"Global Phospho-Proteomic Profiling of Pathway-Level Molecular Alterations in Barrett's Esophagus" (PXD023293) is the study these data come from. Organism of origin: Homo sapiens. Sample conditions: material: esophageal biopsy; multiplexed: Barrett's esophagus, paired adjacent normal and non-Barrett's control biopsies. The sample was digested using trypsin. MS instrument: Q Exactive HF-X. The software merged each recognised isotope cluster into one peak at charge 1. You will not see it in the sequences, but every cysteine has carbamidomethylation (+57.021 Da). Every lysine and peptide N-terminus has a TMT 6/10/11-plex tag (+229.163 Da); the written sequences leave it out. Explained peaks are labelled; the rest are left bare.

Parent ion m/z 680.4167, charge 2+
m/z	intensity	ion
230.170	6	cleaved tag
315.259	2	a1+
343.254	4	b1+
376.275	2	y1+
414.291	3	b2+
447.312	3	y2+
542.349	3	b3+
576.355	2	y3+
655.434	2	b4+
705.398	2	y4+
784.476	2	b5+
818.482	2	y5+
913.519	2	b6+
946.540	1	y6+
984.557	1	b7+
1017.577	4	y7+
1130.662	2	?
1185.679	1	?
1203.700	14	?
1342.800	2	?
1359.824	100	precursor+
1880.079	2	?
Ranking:
1. LAQLEEAK (very high)
PTMs: only the fixed ones | Monoisotopic mass: 1358.8175 Da | Precursor mass error: +1.0 ppm | Explained intensity: 87% | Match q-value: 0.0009 | From protein: ATP synthase peripheral stalk subunit b, mitochondrial (ATP5PB, P24539) | Protein's organism: Homo sapiens | Order taken from the database: none